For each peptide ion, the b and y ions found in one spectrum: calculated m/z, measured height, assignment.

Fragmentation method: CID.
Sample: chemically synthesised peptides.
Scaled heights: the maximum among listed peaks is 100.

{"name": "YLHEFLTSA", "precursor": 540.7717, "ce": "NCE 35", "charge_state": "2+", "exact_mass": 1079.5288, "peak_mz": [177.09, 277.15, 278.13, 391.22, 402.21, 414.21, 452.73, 496.25, 667.33, 690.32, 803.41, 804.39, 904.46, 991.49], "ab": [33, 6, 23, 6, 2, 7, 8, 84, 2, 13, 64, 25, 100, 6], "ann": ["y2", "b2", "y3", "y4", "b6^2+", "b3", "b7^2+", "b8^2+", "y6", "b5", "b6", "y7", "b7", "b8"]}

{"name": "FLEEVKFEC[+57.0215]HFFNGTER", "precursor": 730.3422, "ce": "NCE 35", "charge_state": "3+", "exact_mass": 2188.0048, "peak_mz": [261.16, 390.20, 405.21, 462.23, 504.24, 519.24, 576.27, 584.25, 591.78, 618.31, 648.77, 660.31, 722.31, 723.34, 786.36, 807.38, 835.89, 864.40, 870.41, 892.91, 893.48, 900.41, 964.93, 1007.47, 1021.48, 1022.52, 1167.50, 1182.55, 1296.54, 1443.61], "ab": [10, 4, 2, 8, 10, 8, 19, 36, 3, 8, 3, 19, 27, 47, 42, 4, 29, 4, 31, 10, 3, 30, 100, 6, 8, 18, 2, 5, 2, 1], "ann": ["b2", "b3", "y3", "y4", "y8^2+", "b4", "y5", "y9^2+", "b9^2+", "b5", "y10^2+", "b10^2+", "y11^2+", "y6", "y12^2+", "b12^2+", "y13^2+", "b13^2+", "y7", "b14^2+", "b7", "y14^2+", "y15^2+", "y8", "y16^2+", "b8", "y9", "b9", "y10", "y11"]}

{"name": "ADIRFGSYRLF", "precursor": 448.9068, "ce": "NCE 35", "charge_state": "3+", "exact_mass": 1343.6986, "peak_mz": [166.09, 187.07, 228.63, 279.17, 300.16, 302.17, 330.68, 343.19, 371.70, 374.19, 435.27, 456.26, 523.28, 533.78, 579.82, 590.32, 598.33, 603.32, 637.34, 660.35, 685.37, 742.39, 747.38], "ab": [2, 16, 4, 2, 3, 1, 5, 6, 2, 6, 18, 1, 28, 2, 100, 14, 12, 2, 42, 2, 6, 2, 1], "ann": ["y1", "b2", "b4^2+", "y2", "b3", "b5^2+", "b6^2+", "y5^2+", "y6^2+", "b7^2+", "y3", "b4", "y8^2+", "b9^2+", "y9^2+", "b10^2+", "y4", "b5", "y10^2+", "b6", "y5", "y6", "b7"]}

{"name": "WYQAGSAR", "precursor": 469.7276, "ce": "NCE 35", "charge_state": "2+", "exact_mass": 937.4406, "peak_mz": [175.12, 246.16, 333.19, 350.15, 390.21, 461.25, 478.21, 549.25, 589.31, 752.37], "ab": [1, 1, 5, 16, 12, 100, 6, 6, 40, 4], "ann": ["y1", "y2", "y3", "b2", "y4", "y5", "b3", "b4", "y6", "y7"]}

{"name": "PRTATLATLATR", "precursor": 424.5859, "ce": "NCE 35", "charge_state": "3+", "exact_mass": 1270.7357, "peak_mz": [175.12, 213.63, 230.65, 254.16, 264.15, 276.17, 281.17, 316.69, 320.69, 347.20, 355.21, 356.21, 373.23, 406.73, 426.25, 459.27, 460.29, 463.28, 498.80, 509.80, 527.29, 549.32, 561.34, 587.85, 632.37, 640.38, 711.41, 812.46], "ab": [5, 2, 7, 1, 6, 15, 18, 10, 14, 100, 2, 39, 5, 31, 2, 1, 35, 41, 23, 12, 21, 6, 29, 3, 6, 23, 14, 5], "ann": ["y1", "b4^2+", "y4^2+", "b2", "b5^2+", "y2", "y5^2+", "y6^2+", "b6^2+", "y3", "b3", "b7^2+", "y7^2+", "b8^2+", "b4", "y9^2+", "y4", "b9^2+", "b10^2+", "y10^2+", "b5", "b11^2+", "y5", "y11^2+", "y6", "b6", "b7", "b8"]}

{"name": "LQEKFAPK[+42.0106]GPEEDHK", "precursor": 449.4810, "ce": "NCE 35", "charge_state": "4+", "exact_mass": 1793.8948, "peak_mz": [142.59, 147.11, 200.10, 242.15, 264.62, 284.17, 323.68, 347.86, 359.20, 360.18, 371.19, 377.67, 383.86, 399.20, 406.18, 407.73, 423.23, 432.88, 475.58, 491.24, 492.78, 499.29, 518.59, 521.29, 528.24, 539.76, 550.27, 561.28, 569.82, 575.28, 634.34, 646.36, 648.81, 657.28, 698.86, 717.39, 754.34, 811.36], "ab": [1, 1, 2, 11, 2, 7, 1, 3, 18, 28, 3, 5, 7, 3, 6, 1, 3, 1, 5, 4, 3, 1, 49, 8, 6, 100, 2, 24, 2, 5, 2, 2, 7, 2, 1, 8, 3, 4], "ann": ["y2^2+", "y1", "y3^2+", "b2", "y4^2+", "y2", "b5^2+", "b9^3+", "b6^2+", "y9^3+", "b3", "y6^2+", "y10^3+", "y3", "y7^2+", "b7^2+", "b11^3+", "y11^3+", "y12^3+", "y8^2+", "b8^2+", "b4", "y13^3+", "b9^2+", "y4", "y9^2+", "b14^3+", "y14^3+", "b10^2+", "y10^2+", "b11^2+", "b5", "y11^2+", "y5", "b12^2+", "b6", "y6", "y7"]}

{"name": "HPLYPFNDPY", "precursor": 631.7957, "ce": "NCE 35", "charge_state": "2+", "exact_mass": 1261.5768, "peak_mz": [235.12, 279.13, 348.20, 394.16, 492.73, 508.20, 511.27, 541.26, 608.32, 655.27, 752.33, 755.39, 869.43, 915.39, 984.46, 1028.47, 1081.51], "ab": [8, 78, 8, 23, 21, 7, 76, 66, 4, 1, 80, 10, 26, 12, 100, 3, 2], "ann": ["b2", "y2", "b3", "y3", "b8^2+", "y4", "b4", "b9^2+", "b5", "y5", "y6", "b6", "b7", "y7", "b8", "y8", "b9"]}

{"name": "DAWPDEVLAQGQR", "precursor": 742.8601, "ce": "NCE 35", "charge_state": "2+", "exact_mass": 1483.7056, "peak_mz": [303.18, 360.20, 373.15, 470.20, 488.26, 556.79, 559.29, 649.83, 672.38, 714.27, 771.45, 813.34, 900.49, 926.43, 997.46, 1015.52, 1112.57, 1125.52, 1182.54, 1310.60], "ab": [1, 14, 17, 2, 12, 68, 23, 46, 20, 6, 6, 11, 3, 15, 10, 2, 100, 13, 1, 3], "ann": ["y2", "y3", "b3", "b4", "y4", "y10^2+", "y5", "y11^2+", "y6", "b6", "y7", "b7", "y8", "b8", "b9", "y9", "y10", "b10", "b11", "b12"]}

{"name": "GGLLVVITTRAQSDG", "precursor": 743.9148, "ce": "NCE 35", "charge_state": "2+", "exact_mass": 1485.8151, "peak_mz": [228.13, 278.10, 341.22, 406.16, 418.20, 440.29, 477.19, 505.82, 524.28, 539.36, 541.34, 573.81, 605.37, 630.35, 633.30, 648.89, 652.44, 686.89, 706.40, 715.40, 753.49, 835.39, 854.53, 948.47, 1010.64, 1047.54, 1081.67, 1146.61, 1209.73], "ab": [1, 24, 7, 27, 1, 16, 27, 23, 4, 22, 24, 4, 42, 9, 36, 63, 38, 18, 89, 14, 12, 32, 13, 24, 69, 20, 74, 6, 100], "ann": ["b3", "y3", "b4", "y4", "y8^2+", "b5", "y5", "b10^2+", "y10^2+", "b6", "b11^2+", "y11^2+", "b12^2+", "y12^2+", "y6", "b13^2+", "b7", "y13^2+", "b14^2+", "y14^2+", "b8", "y8", "b9", "y9", "b10", "y10", "b11", "y11", "b12"]}

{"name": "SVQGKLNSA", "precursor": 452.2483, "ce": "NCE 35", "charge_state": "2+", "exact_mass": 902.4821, "peak_mz": [177.09, 187.11, 291.13, 315.17, 359.20, 364.21, 372.19, 404.21, 407.72, 408.73, 500.28, 532.31, 589.33, 613.37, 717.39, 727.41], "ab": [3, 26, 2, 16, 100, 2, 2, 3, 8, 6, 3, 2, 40, 6, 58, 7], "ann": ["y2", "b2", "y3", "b3", "y7^2+", "b7^2+", "b4", "y4", "b8^2+", "y8^2+", "b5", "y5", "y6", "b6", "y7", "b7"]}

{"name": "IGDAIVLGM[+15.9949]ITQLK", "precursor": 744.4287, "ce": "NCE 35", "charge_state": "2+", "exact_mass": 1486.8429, "peak_mz": [260.20, 286.14, 357.18, 388.26, 470.26, 489.30, 569.33, 602.39, 682.41, 749.42, 806.44, 886.47, 919.53, 999.55, 1018.60, 1100.60, 1131.68, 1202.72, 1228.66, 1341.74], "ab": [9, 4, 13, 15, 17, 23, 33, 8, 37, 5, 100, 6, 62, 16, 67, 19, 9, 1, 18, 11], "ann": ["y2", "b3", "b4", "y3", "b5", "y4", "b6", "y5", "b7", "y6", "y7", "b9", "y8", "b10", "y9", "b11", "y10", "y11", "b12", "b13"]}

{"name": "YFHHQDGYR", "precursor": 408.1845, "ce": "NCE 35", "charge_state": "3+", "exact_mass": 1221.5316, "peak_mz": [175.12, 293.13, 311.14, 319.65, 338.18, 357.16, 388.18, 395.20, 414.67, 448.20, 456.71, 510.23, 530.24, 585.26, 638.29, 775.35], "ab": [2, 3, 16, 5, 1, 6, 19, 10, 1, 9, 100, 6, 27, 5, 4, 3], "ann": ["y1", "b4^2+", "b2", "y5^2+", "y2", "b5^2+", "y6^2+", "y3", "b6^2+", "b3", "y7^2+", "y4", "y8^2+", "b4", "y5", "y6"]}

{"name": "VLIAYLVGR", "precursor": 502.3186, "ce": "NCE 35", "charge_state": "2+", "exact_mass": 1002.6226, "peak_mz": [175.12, 213.16, 232.14, 304.18, 326.24, 331.21, 396.24, 397.28, 444.29, 452.78, 560.34, 607.36, 673.43, 678.39, 772.50, 791.48, 829.52, 904.56], "ab": [4, 50, 26, 1, 27, 32, 25, 29, 35, 8, 22, 60, 26, 62, 23, 100, 4, 2], "ann": ["y1", "b2", "y2", "y5^2+", "b3", "y3", "y7^2+", "b4", "y4", "y8^2+", "b5", "y5", "b6", "y6", "b7", "y7", "b8", "y8"]}

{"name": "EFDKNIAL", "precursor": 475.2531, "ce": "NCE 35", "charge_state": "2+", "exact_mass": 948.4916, "peak_mz": [203.14, 277.12, 316.22, 317.65, 337.20, 374.19, 392.15, 409.71, 410.73, 430.27, 520.24, 558.36, 634.28, 673.39, 747.37, 818.40, 820.46], "ab": [47, 23, 6, 2, 15, 17, 8, 100, 89, 13, 13, 8, 4, 21, 17, 40, 17], "ann": ["y2", "b2", "y3", "b5^2+", "y6^2+", "b6^2+", "b3", "b7^2+", "y7^2+", "y4", "b4", "y5", "b5", "y6", "b6", "b7", "y7"]}